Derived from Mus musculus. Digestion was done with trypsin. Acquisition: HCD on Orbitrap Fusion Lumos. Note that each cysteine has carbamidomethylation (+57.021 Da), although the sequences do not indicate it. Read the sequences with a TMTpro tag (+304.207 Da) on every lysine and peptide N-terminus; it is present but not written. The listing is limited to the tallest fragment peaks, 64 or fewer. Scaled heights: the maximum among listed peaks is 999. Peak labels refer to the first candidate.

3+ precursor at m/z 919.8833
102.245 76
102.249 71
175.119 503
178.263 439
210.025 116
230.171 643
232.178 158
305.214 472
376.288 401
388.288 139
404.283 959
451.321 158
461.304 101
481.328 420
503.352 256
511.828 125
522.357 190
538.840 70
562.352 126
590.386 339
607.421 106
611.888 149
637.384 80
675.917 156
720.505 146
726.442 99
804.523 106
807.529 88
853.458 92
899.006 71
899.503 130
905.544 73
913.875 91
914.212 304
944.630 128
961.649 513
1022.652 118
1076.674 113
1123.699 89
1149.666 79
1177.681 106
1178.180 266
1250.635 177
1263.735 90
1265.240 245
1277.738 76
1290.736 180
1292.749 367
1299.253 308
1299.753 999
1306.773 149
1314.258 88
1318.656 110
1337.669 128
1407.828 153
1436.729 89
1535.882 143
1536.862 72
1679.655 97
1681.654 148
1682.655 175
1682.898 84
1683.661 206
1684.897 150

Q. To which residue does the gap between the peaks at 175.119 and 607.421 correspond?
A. The match is lysine (K) with a TMTpro tag: gap 432.302, residue mass 432.302.

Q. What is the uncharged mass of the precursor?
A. 2756.628 Da = 3 × (m/z − 1.00728).

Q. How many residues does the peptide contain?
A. 16 amino acid residues.

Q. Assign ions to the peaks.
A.
m/z 175.12: y1
m/z 305.21: cleaved tag
m/z 376.29: a1
m/z 404.28: b1
m/z 461.30: b2
m/z 481.33: y5++
m/z 511.83: b4++
m/z 538.84: y6++
m/z 562.35: b5++
m/z 607.42: y2
m/z 611.89: b6++
m/z 675.92: b7++
m/z 720.51: y3
m/z 726.44: b8++
m/z 899.01: b11++
m/z 899.50: b11++ isotope
m/z 913.88: prec-H2O+++
m/z 914.21: prec-NH3+++
m/z 944.63: y5-NH3
m/z 961.65: y5
m/z 1022.65: b4
m/z 1076.67: y6
m/z 1123.70: b5
m/z 1177.68: y15++
m/z 1178.18: y15++ isotope
m/z 1306.77: y8
m/z 1535.88: y10

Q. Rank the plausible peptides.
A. VGKETVQTTEDQILKR
Probability: 99%
Other contenders: none found
Likely co-fragmented peptide: VVSPWNSEDAK [z=2] - y1 451.32, b2 503.35, y2 522.36, b3 590.39, y3 637.38, y5 853.46, y8 1250.64, b9 1318.66, y9 1337.67, y10 1436.73